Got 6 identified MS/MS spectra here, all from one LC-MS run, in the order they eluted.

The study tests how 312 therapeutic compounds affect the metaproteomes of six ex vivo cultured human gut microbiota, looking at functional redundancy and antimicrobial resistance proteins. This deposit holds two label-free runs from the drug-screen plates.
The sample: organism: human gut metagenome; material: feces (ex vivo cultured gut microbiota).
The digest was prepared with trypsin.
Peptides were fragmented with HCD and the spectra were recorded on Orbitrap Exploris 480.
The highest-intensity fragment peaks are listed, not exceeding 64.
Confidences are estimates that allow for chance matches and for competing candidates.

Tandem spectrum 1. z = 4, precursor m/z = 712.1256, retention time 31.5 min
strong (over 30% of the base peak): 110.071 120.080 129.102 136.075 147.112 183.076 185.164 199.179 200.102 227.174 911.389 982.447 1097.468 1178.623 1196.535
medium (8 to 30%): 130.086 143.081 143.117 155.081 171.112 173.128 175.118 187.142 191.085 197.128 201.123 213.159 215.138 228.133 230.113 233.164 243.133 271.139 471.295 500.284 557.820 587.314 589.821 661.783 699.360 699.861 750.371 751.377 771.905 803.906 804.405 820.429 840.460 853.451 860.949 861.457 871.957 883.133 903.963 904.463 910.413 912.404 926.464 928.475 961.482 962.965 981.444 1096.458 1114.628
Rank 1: AQAQGDKLNLSLGFSHPVVHQM(+15.99)PAGVK, probability 0.90
Molecular formula: C125H201N37O37S | Calculated mass: 2844.4705 Da | Explained intensity: 37% | Cleavages seen: 8 of 26
Assignments:
147.112 y1 +K
471.295 y5
1178.623 y11
589.821 y11(2+)
803.906 y15(2+)
903.963 y17(2+) +SL
200.102 b2 +AQ
271.139 b3 +A
926.464 b9
129.102 y1-H2O
130.086 y1-NH3
1114.628 y11-CH4SO
557.820 y11-CH4SO(2+)
771.905 y15-CH4SO(2+)
183.076 b2-NH3
228.133 AGV internal
110.071 imm H
120.080 imm F
804.405 y15(2+) M+1
904.463 y17(2+) M+1
Another precursor seems to contribute: LLVDAC(+57.02)YSPVER (2+), giving y1 175.118, b2 227.174, y4 500.284, y5 587.314, y6 750.371, y8 981.444

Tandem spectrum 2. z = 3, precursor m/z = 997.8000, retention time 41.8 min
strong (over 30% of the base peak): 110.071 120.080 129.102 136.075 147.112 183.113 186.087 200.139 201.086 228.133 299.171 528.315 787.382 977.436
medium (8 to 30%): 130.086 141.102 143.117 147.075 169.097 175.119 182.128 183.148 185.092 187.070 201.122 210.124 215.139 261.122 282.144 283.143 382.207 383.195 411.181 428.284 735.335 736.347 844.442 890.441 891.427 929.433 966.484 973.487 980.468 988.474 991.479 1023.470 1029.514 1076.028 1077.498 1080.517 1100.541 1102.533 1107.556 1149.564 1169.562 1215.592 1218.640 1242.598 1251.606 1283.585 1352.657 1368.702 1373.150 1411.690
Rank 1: QVAEYADGIGPDYHM(+15.99)LIEETSQPGNIK, probability 0.90
Molecular formula: C130H199N33O46S | Calculated mass: 2990.3968 Da | Explained intensity: 39% | Cleavages seen: 7 of 26
Assignments:
147.112 y1 +K
528.315 y5
844.442 y8 +TSQ
973.487 y9 +E
1102.533 y10 +E
228.133 b2 +QV
299.171 b3 +A
129.102 y1-H2O
130.086 y1-NH3
210.124 b2-H2O
282.144 b3-NH3
411.181 b4-NH3
929.433 b9-H2O
200.139 a2
382.207 PGNI internal
110.071 imm H
136.075 imm Y

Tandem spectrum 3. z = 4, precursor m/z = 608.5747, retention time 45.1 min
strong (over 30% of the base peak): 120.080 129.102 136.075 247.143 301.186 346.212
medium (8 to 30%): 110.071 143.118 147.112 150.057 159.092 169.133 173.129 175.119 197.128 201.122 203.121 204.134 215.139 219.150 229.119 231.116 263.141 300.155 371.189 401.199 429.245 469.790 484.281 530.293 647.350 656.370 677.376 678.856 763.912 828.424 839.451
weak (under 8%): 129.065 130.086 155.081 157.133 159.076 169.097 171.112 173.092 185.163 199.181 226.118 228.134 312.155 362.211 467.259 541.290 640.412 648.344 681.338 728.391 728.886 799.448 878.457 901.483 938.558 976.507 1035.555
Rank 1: KIQNYLSQPFHVAEVFTGAPGK, probability 0.99
Molecular formula: C113H171N29O31 | Calculated mass: 2430.2696 Da | Explained intensity: 68% | Cleavages seen: 12 of 21
Assignments:
147.112 y1 +K
204.134 y2 +G
301.186 y3 +P
429.245 y5 +GA
530.293 y6 +T
976.507 y10
728.886 y14(2+)
484.281 b4
647.350 b5 +Y
678.856 b11(2+)
728.391 b12(2+) +V
763.912 b13(2+) +A
828.424 b14(2+) +E
129.102 y1-H2O
130.086 y1-NH3
467.259 b4-NH3
129.065 GA internal
143.118 VA-CO internal
155.081 PG internal
159.076 TG internal
169.097 AP internal
171.112 VA internal
173.129 LS-CO internal
201.122 LS internal
219.150 VF-CO internal
226.118 QP internal
229.119 EV internal
247.143 VF internal
300.155 VAE internal
681.338 PFHVAE internal
110.071 imm H
120.080 imm F
136.075 imm Y

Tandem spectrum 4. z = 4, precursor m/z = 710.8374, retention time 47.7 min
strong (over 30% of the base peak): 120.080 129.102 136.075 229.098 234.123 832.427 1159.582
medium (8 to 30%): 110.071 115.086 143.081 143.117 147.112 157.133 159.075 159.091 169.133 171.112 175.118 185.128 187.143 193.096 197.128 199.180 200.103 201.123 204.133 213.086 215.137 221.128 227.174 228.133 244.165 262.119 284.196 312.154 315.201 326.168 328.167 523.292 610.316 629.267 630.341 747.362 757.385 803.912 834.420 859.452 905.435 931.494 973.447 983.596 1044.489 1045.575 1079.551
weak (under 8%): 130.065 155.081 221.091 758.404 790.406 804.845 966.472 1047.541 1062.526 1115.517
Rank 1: AAGYELGKDITLAM(+15.99)DC(+57.02)AASEFYKDGK, probability 0.85
Molecular formula: C123H190N30O43S2 | Calculated mass: 2839.3044 Da | Explained intensity: 32% | Cleavages seen: 12 of 25
Assignments:
147.112 y1 +K
204.133 y2 +G
610.316 y5 +YKD
757.385 y6 +F
973.447 y8 +SE
1044.489 y9 +A
1115.517 y10 +A
804.845 y14(2+)
143.081 b2 +AA
200.103 b3 +G
790.406 b8
905.435 b9 +D
129.102 y1-H2O
115.086 a2
120.080 imm F
136.075 imm Y

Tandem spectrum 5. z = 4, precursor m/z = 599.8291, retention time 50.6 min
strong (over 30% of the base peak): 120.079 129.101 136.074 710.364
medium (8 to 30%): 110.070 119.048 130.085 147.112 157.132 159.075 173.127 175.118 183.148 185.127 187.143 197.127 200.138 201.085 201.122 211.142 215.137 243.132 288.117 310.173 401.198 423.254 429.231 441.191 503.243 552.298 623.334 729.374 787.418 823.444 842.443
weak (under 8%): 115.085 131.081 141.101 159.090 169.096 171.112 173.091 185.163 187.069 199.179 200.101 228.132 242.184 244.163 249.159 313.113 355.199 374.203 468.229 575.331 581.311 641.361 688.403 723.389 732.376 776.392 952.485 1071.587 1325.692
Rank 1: IKADTEALTKPLYELSAELYK, probability 0.99
Molecular formula: C110H178N24O35 | Calculated mass: 2395.2886 Da | Explained intensity: 52% | Cleavages seen: 13 of 20
Assignments:
147.112 y1 +K
310.173 y2 +Y
423.254 y3 +L
552.298 y4 +E
623.334 y5 +A
710.364 y6 +S
823.444 y7 +L
952.485 y8 +E
1325.692 y11 +PLY
242.184 b2 +IK
729.374 b7
842.443 b8 +L
1071.587 b10 +TK
641.361 b12(2+) +PL
787.418 b14(2+) +YE
129.101 y1-H2O
130.085 y1-NH3
468.229 y8-NH3(2+)
288.117 ADT internal
374.203 PLY internal
401.198 ELSA internal
503.243 PLYE internal
136.074 imm Y

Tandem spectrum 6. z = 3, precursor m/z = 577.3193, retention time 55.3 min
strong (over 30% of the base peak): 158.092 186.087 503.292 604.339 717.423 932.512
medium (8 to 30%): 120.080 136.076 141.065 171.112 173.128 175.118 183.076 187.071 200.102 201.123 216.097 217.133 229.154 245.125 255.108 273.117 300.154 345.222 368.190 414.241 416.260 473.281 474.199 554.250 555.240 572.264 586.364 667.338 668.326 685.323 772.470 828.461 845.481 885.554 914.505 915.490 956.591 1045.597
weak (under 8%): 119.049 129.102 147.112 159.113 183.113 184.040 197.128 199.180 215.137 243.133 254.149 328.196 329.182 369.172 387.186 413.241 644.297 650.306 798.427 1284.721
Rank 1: NASLGELLSQLTSAGIR, probability 0.99
Molecular formula: C73H128N22O26 | Calculated mass: 1728.9370 Da | Explained intensity: 73% | Cleavages seen: 12 of 16
Assignments:
175.118 y1 +R
345.222 y3 +GI
416.260 y4 +A
503.292 y5 +S
604.339 y6 +T
717.423 y7 +L
845.481 y8 +Q
932.512 y9 +S
1045.597 y10 +L
186.087 b2 +NA
273.117 b3 +S
572.264 b6 +LGE
798.427 b8 +LL
328.196 y3-NH3
828.461 y8-NH3
414.241 y8-H2O(2+)
914.505 y9-H2O
915.490 y9-NH3
255.108 b3-H2O
368.190 b4-H2O
369.172 b4-NH3
554.250 b6-H2O
555.240 b6-NH3
667.338 b7-H2O
668.326 b7-NH3
158.092 a2
245.125 a3
171.112 LG internal
173.128 SL-CO internal
183.113 SL-H2O internal
187.071 GE internal
197.128 LT-H2O internal
201.123 SL internal
215.137 LT internal
216.097 SQ internal
243.133 EL internal
300.154 LGE internal
329.182 LSQ internal
387.186 SLGE internal
413.241 LGEL internal